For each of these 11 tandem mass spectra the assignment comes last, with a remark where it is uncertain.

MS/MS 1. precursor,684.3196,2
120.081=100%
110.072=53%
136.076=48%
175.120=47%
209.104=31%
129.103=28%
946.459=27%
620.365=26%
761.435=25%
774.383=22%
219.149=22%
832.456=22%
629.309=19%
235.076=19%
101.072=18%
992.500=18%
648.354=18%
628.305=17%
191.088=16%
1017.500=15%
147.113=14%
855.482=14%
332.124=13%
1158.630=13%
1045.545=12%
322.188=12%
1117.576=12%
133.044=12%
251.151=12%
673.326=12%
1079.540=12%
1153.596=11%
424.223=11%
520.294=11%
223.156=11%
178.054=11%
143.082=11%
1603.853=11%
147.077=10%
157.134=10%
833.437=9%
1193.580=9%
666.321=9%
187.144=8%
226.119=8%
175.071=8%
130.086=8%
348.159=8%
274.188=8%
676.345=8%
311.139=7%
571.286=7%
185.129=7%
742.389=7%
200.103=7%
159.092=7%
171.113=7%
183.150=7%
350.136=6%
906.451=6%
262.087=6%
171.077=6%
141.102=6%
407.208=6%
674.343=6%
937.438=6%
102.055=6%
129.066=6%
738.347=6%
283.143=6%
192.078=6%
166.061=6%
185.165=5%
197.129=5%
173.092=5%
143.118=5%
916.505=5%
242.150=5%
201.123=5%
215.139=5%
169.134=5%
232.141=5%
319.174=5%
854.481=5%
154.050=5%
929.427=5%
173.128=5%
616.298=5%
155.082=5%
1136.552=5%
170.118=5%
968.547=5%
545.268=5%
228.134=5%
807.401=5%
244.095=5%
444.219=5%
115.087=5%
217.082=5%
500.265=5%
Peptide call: GGM(+15.99)AEVFAAEDVR [65%]; or DSFANGGSEDVLR at M+1 [5%]
Neutral mass: 1366.625 Da
Ion assignments for the leading candidate: {"immonium F": 120.081, "y1": 175.120, "y9-H2O": 1017.500, "y2": 274.188, "y5-H2O": 571.286, "b3": 262.087, "immonium E": 102.055, "y10-NH3++": 545.268, "y7": 807.401}

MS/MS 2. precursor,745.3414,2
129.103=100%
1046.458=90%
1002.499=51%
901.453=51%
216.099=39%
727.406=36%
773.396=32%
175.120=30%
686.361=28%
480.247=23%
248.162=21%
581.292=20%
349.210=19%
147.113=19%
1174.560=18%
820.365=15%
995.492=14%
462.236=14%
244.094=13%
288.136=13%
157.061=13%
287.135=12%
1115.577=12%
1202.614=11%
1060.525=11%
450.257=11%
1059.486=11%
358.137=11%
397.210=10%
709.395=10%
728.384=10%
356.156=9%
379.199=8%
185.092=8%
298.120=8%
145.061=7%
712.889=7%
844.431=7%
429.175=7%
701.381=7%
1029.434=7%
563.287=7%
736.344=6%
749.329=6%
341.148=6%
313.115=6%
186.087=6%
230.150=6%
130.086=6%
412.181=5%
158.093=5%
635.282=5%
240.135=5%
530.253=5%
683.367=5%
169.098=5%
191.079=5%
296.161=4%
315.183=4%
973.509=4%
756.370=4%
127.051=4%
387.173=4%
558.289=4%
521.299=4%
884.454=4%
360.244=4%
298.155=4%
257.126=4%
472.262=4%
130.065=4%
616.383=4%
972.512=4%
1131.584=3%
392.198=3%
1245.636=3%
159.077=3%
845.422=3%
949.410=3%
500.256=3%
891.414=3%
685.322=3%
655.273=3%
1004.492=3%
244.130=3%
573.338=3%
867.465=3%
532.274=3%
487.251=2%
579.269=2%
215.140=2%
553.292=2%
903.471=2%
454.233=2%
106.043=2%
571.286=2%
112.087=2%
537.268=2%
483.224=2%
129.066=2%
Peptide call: EWKPENANENMK [98%]
Organism: Streptomyces rimosus
Neutral mass: 1488.668 Da
Order taken from the database: E1-W2, N6-A7, N8-E9, N10-M11
Ion assignments: {"y1-H2O": 129.103, "y9": 1046.458, "y1": 147.113, "y10": 1174.560, "y7": 820.365, "a2": 288.136, "b2-H2O": 298.120, "y9-NH3": 1029.434, "prec-H2O++": 736.344, "y1-NH3": 130.086, "y5": 635.282, "y3": 392.198, "y8": 949.410, "y10-NH3++": 579.269}

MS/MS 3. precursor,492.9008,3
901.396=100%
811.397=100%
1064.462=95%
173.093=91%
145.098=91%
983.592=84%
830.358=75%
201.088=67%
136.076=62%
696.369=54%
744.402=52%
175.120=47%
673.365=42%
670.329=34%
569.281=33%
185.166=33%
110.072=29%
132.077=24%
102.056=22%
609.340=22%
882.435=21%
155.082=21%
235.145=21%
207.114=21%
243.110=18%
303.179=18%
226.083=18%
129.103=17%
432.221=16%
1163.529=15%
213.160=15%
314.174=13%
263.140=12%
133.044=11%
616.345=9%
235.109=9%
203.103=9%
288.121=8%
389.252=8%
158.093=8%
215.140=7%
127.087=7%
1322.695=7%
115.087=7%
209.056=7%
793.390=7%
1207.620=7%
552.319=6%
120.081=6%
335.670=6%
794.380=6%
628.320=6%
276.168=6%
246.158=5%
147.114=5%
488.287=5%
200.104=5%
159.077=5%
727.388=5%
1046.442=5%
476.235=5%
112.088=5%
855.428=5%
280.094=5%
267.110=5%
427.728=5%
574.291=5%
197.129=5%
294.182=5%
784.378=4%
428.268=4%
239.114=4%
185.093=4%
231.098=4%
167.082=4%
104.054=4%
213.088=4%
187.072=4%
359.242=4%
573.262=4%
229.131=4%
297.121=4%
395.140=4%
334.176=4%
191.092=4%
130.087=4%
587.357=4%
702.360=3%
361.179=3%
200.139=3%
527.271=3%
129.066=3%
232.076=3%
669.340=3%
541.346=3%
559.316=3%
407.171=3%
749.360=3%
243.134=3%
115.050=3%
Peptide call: AEIVYAC(+57.02)THEGAR [99%]
Organism: Streptomyces rimosus
Neutral mass: 1475.681 Da
Order taken from the database: A1-E2
Ion assignments: {"y8": 901.396, "y9": 1064.462, "a2": 173.093, "y7": 830.358, "b2": 201.088, "immonium Y": 136.076, "y1": 175.120, "y6": 670.329, "y5": 569.281, "int(IV-CO)": 185.166, "immonium H": 110.072, "immonium E": 102.056, "int(VY-CO)": 235.145, "int(YA-CO)": 207.114, "y3": 303.179, "y4": 432.221, "y10": 1163.529, "int(IV)": 213.160, "b3": 314.174, "int(VY)": 263.140, "immonium C(cam)": 133.044, "int(YA)": 235.109, "y1-NH3": 158.093, "int(EI-CO)": 215.140, "y6++": 335.670, "y2": 246.158, "int(EG-CO)": 159.077, "y9-H2O": 1046.442, "immonium R-NH3": 112.088, "int(HE)": 267.110, "int(TH)": 239.114, "int(EG)": 187.072, "y10-H2O++": 573.262, "y2-NH3": 229.131, "int(YAC(+57.02))": 395.140, "int(VYA)": 334.176, "int(GA)": 129.066, "int(AC(+57.02))": 232.076, "y7-NH3++": 407.171, "int(EI)": 243.134}

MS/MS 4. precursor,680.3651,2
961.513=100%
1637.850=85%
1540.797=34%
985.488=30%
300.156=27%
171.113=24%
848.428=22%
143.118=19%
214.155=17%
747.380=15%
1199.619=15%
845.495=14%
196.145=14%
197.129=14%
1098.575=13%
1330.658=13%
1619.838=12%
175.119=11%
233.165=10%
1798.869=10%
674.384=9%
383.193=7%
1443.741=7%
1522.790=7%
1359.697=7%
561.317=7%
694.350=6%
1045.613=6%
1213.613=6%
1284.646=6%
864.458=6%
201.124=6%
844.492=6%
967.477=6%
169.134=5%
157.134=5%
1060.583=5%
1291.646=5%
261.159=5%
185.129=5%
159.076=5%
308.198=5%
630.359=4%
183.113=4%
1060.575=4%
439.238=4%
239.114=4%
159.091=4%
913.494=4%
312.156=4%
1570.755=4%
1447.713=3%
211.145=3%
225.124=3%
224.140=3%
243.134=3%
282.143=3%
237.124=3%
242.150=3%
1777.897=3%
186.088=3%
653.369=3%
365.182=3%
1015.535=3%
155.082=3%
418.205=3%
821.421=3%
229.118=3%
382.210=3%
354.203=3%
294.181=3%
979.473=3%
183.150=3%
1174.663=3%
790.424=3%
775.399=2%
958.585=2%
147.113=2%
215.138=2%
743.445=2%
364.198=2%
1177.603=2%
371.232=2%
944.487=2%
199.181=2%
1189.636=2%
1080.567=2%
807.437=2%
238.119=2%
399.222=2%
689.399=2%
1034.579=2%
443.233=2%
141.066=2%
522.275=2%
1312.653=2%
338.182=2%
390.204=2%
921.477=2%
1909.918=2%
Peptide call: GIEVPGLYLAGDR [99%]
Organism: Streptomyces rimosus
Neutral mass: 1358.716 Da
Order taken from the database: G1-I2, Y8-L9, A10-D12
Ion assignments: {"y9": 961.513, "b3": 300.156, "b2": 171.113, "a2": 143.118, "y1": 175.119, "int(EVPG)": 383.193, "y6": 694.350, "y8": 864.458, "y10": 1060.575, "b3-H2O": 282.143, "int(LAG)": 242.150, "y4": 418.205, "a4": 371.232, "y9-NH3": 944.487, "y7": 807.437, "b4": 399.222}

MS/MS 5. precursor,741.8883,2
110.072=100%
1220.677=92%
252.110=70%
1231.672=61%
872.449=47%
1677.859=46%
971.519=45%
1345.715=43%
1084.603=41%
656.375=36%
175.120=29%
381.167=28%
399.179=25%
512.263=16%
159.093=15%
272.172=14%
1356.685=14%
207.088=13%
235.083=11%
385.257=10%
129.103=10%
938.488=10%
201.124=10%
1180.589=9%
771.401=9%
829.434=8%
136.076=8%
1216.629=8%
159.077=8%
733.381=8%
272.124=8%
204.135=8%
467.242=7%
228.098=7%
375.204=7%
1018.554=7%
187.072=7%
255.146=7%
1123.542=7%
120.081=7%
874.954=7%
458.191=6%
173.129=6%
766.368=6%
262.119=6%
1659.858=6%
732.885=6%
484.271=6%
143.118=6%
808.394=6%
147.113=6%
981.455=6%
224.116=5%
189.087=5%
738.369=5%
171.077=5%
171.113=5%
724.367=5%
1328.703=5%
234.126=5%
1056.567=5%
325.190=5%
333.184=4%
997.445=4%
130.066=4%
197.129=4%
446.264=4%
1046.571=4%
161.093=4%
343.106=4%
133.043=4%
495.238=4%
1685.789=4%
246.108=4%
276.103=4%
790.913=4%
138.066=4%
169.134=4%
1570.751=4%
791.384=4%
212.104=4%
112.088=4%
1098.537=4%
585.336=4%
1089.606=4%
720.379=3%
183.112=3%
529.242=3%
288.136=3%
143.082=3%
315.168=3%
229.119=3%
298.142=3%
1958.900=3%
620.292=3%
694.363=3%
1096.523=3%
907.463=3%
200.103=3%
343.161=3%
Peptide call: HNFLVTDAAEIPR [99%]
Organism: Streptomyces rimosus
Neutral mass: 1481.762 Da
Order taken from the database: A9-E10
Ion assignments: {"immonium H": 110.072, "b2": 252.110, "y11": 1231.672, "y8": 872.449, "y9": 971.519, "y12": 1345.715, "y10": 1084.603, "y6": 656.375, "y1": 175.120, "b3-H2O": 381.167, "b3": 399.179, "b4": 512.263, "y2": 272.172, "b2-NH3": 235.083, "y3": 385.257, "int(VT)": 201.124, "y7": 771.401, "int(DA-CO)": 159.077, "prec-NH3++": 733.381, "int(AAE)": 272.124, "int(NFL)": 375.204, "int(DA)": 187.072, "y2-NH3": 255.146, "immonium F": 120.081, "int(VT-CO)": 173.129, "int(NF)": 262.119, "prec-H2O++": 732.885, "a4": 484.271, "a2": 224.116, "int(NF-CO)": 234.126, "b4-NH3": 495.238, "immonium R-NH3": 112.088, "y5": 585.336, "int(VT-H2O)": 183.112, "int(AA)": 143.082, "b6-H2O": 694.363}

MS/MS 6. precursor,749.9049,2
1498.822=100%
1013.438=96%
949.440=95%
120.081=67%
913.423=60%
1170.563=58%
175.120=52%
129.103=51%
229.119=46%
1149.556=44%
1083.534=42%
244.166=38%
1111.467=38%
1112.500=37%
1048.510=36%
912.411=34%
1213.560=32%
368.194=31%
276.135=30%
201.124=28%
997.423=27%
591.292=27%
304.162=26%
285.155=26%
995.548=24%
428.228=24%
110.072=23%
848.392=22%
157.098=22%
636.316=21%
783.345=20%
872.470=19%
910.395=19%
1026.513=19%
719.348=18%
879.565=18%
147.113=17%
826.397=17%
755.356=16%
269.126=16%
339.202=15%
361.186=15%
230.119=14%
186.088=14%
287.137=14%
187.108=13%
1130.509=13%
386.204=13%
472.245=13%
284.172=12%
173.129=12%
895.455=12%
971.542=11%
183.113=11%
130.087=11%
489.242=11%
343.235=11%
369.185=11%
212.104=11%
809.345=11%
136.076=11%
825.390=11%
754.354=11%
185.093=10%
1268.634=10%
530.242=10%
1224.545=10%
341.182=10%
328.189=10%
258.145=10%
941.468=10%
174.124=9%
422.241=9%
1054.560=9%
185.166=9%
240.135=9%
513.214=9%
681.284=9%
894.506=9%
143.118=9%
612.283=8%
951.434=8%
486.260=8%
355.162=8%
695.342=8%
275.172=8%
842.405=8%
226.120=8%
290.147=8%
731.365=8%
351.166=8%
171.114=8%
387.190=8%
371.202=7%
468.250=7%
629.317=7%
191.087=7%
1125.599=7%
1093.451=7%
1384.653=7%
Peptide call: GVGGGSLVNGGMAVVPK [90%]
Organism: Streptomyces rimosus
Neutral mass: 1497.795 Da
Order taken from the database: G1-V2, G3-L7, N9-V14
Ion assignments: {"a2": 129.103, "y2": 244.166, "y9-NH3++": 428.228, "b2": 157.098, "y9": 872.470, "y1": 147.113, "y10": 971.542, "y1-NH3": 130.087, "y3": 343.235, "y8-NH3++": 371.202}

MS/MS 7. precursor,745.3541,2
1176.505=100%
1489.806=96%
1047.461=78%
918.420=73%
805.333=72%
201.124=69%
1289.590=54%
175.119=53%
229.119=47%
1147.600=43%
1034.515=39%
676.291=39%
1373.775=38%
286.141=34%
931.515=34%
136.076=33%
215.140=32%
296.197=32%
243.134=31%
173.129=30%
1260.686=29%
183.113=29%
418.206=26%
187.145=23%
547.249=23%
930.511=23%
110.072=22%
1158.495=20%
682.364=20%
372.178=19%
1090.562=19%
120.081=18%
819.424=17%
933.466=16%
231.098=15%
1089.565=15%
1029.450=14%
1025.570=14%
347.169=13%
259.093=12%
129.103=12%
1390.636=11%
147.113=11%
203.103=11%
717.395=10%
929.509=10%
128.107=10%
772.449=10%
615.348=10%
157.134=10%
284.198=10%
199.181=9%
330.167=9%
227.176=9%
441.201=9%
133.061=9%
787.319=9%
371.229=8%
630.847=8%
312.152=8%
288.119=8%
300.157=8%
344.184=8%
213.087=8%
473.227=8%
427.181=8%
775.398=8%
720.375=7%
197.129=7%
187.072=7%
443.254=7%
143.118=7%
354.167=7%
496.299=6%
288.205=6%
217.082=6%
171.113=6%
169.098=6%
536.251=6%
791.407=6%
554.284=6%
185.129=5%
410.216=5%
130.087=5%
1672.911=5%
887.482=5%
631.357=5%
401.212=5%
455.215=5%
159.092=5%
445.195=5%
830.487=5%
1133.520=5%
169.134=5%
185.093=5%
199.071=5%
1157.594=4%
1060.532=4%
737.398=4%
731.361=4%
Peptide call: VTIEELEEEAGDR [99%]
Organism: Streptomyces rimosus
Neutral mass: 1488.694 Da
Order taken from the database: G11-D12
Ion assignments: {"y10": 1176.505, "y9": 1047.461, "y8": 918.420, "y7": 805.333, "b2": 201.124, "y11": 1289.590, "y1": 175.119, "y6": 676.291, "int(TI)": 215.140, "b3-H2O": 296.197, "int(IE)": 243.134, "a2": 173.129, "b2-H2O": 183.113, "y4": 418.206, "int(TI-CO)": 187.145, "y5": 547.249, "y10-H2O": 1158.495, "int(IEE)": 372.178, "int(EE-CO)": 231.098, "y9-H2O": 1029.450, "y3": 347.169, "int(EE)": 259.093, "y12": 1390.636, "y7-H2O": 787.319, "int(TIE)": 344.184, "int(TIEE)": 473.227, "int(TI-H2O)": 197.129, "b4": 443.254, "int(IEE-H2O)": 354.167, "b5-H2O": 554.284}

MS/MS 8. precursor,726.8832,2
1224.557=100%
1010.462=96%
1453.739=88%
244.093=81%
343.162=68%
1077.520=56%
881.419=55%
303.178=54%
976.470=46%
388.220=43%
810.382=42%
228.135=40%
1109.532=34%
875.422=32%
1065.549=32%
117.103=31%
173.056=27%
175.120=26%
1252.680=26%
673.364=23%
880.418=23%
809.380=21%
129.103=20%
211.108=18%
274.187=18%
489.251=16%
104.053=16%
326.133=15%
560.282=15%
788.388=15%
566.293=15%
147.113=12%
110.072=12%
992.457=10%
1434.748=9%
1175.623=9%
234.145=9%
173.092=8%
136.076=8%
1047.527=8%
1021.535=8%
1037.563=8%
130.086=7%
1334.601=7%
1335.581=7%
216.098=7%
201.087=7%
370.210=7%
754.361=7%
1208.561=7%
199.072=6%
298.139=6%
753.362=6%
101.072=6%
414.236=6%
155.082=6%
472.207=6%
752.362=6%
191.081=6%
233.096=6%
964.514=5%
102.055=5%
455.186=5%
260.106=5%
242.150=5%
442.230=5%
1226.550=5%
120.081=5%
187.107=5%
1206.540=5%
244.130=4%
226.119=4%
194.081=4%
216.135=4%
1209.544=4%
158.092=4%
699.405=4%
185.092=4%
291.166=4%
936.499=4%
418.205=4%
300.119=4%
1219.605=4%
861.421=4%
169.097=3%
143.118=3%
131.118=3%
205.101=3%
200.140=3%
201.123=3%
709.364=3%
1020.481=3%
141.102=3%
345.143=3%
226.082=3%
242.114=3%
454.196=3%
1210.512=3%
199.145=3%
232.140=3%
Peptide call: AEGGPWRPITPGSK [90%]
Organism: Streptomyces rimosus
Neutral mass: 1451.752 Da
Order taken from the database: A1-E2, G3-R7, P8-T10
Ion assignments: {"y4": 388.220, "b10": 1065.549, "y12": 1252.680, "y1-H2O": 129.103, "y1": 147.113, "y2": 234.145, "a2": 173.092, "b10-H2O": 1047.527, "y1-NH3": 130.086, "b2": 201.087, "y4-H2O": 370.210, "b7": 754.361, "immonium E": 102.055, "y2-H2O": 216.135, "y7": 699.405, "y3": 291.166}

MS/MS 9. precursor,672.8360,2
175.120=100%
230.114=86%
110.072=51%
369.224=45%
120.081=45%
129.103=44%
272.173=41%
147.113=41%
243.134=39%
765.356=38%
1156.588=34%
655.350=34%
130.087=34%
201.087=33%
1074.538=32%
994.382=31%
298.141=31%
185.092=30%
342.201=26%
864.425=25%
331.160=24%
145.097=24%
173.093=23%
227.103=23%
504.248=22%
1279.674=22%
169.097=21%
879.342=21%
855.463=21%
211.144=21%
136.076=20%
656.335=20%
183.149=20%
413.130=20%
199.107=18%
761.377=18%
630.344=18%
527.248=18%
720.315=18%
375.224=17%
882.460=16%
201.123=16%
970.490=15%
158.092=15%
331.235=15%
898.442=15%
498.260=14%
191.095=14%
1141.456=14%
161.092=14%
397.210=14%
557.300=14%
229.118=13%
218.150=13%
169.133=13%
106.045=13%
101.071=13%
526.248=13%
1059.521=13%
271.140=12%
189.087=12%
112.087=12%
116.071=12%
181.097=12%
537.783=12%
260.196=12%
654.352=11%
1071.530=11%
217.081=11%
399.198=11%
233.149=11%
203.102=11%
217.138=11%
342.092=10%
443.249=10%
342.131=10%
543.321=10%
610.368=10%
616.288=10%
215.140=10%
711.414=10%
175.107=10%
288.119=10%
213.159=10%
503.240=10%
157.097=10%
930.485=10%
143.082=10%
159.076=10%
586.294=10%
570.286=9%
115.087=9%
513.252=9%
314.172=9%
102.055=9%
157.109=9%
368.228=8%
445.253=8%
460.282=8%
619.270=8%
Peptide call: TATTDGSTGALPPR [80%]
Neutral mass: 1343.657 Da
Ion assignments: {"y1": 175.120, "y3": 369.224, "y2": 272.173, "a2": 145.097, "b2": 173.093, "y9": 855.463, "y10": 970.490, "y1-NH3": 158.092, "immonium R-NH3": 112.087, "y11": 1071.530, "y6": 610.368, "y7": 711.414, "y1-H2O": 157.109}

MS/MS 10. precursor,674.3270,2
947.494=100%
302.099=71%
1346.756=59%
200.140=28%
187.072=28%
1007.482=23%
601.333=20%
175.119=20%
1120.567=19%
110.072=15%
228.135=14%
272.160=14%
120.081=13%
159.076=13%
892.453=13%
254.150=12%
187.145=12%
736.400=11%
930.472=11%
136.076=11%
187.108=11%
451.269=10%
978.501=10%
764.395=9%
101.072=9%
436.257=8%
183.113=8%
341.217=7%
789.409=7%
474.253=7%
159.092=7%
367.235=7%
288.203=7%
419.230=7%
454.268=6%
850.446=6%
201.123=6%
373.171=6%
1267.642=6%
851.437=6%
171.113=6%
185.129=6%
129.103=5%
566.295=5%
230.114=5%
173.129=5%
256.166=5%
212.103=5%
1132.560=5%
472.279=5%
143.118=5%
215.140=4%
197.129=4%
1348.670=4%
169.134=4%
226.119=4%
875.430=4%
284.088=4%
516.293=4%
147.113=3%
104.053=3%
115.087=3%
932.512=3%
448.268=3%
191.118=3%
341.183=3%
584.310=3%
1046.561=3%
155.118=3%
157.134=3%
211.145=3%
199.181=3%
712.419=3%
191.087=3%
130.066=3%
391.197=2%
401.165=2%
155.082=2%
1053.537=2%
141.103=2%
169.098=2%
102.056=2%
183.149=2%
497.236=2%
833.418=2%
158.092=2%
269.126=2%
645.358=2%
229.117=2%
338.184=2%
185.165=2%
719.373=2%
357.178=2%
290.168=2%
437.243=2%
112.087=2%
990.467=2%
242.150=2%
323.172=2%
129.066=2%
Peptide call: DADVPNGLDLYR [90%]
Organism: Streptomyces rimosus
Neutral mass: 1346.639 Da
Order taken from the database: D1-A2, G7-L8
Ion assignments: {"y8": 947.494, "b3": 302.099, "b2": 187.072, "y1": 175.119, "a2": 159.076, "y6": 736.400, "y8-NH3": 930.472, "immonium Y": 136.076, "y3": 451.269, "y8++": 474.253, "y7": 850.446, "a4": 373.171, "y4": 566.295, "b3-H2O": 284.088, "y9": 1046.561, "b4": 401.165, "int(PNGLD)": 497.236, "y7-NH3": 833.418, "y1-NH3": 158.092, "int(PNG)": 269.126, "y2": 338.184, "y6-NH3": 719.373, "immonium R-NH3": 112.087}

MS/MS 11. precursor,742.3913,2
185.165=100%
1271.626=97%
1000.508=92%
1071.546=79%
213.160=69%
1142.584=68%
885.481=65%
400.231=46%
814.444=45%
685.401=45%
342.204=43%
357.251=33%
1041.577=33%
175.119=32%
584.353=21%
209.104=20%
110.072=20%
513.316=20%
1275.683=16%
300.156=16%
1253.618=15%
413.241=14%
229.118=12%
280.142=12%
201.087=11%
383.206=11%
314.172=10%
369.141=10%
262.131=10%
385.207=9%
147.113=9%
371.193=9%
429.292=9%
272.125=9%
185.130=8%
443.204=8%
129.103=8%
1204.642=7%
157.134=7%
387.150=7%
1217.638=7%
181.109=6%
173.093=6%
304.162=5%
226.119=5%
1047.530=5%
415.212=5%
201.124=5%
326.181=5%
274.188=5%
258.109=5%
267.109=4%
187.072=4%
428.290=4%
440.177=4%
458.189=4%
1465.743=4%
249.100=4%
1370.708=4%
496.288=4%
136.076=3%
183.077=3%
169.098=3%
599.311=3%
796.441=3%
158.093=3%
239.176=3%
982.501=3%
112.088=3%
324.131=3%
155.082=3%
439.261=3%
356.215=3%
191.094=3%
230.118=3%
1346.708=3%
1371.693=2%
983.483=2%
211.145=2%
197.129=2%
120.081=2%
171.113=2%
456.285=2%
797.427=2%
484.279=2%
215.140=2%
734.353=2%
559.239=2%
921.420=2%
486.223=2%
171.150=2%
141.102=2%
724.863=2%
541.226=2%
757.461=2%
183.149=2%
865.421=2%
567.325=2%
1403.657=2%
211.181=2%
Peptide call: IVEAADAETALGPAR [99%]
Organism: Streptomyces rimosus
Neutral mass: 1482.768 Da
Order taken from the database: I1-V2, G12-A14
Ion assignments: {"a2": 185.165, "y13": 1271.626, "y10": 1000.508, "y11": 1071.546, "b2": 213.160, "y12": 1142.584, "y9": 885.481, "y4": 400.231, "y8": 814.444, "y7": 685.401, "b3": 342.204, "y1": 175.119, "y6": 584.353, "y5": 513.316, "int(VEA)": 300.156, "y13-H2O": 1253.618, "b4": 413.241, "int(VE)": 229.118, "int(EA)": 201.087, "y4-NH3": 383.206, "int(VEAA)": 371.193, "int(EAA)": 272.125, "int(AL)": 185.130, "int(AL-CO)": 157.134, "int(EAAD)": 387.150, "int(TA)": 173.093, "int(GPA)": 226.119, "int(VE-CO)": 201.124, "y3-NH3": 326.181, "int(AAD)": 258.109, "int(AD)": 187.072, "y5-NH3": 496.288, "int(EA-H2O)": 183.077, "int(PA)": 169.098, "b6": 599.311, "y8-H2O": 796.441, "y1-NH3": 158.093, "y10-H2O": 982.501, "immonium R-NH3": 112.088, "int(GP)": 155.082, "y10-NH3": 983.483, "int(LG)": 171.113, "a5": 456.285, "b5": 484.279, "int(PA-CO)": 141.102, "y6-NH3": 567.325}

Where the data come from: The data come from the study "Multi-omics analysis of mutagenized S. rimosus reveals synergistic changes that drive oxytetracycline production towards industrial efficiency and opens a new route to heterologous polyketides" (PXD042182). The biological material was derived from Streptomyces rimosus subsp. rimosus. Multi-omics comparison of wild-type Streptomyces rimosus with a classical-mutagenesis oxytetracycline hyperproducer, and a derivative in which the oxytetracycline cluster was deleted, grown in mannitol minimal medium. Label-free proteomes were taken during the oxytetracycline production phase (24 h) in biological triplicates. The runs here are MaxQuant peak-list partitions that each contain spectra from all samples. The proteins underwent trypsin digestion. The mass spectrometer used for acquisition was Q Exactive HF. Fragment m/z values are singly charged equivalents where a charge could be assigned, and as recorded otherwise.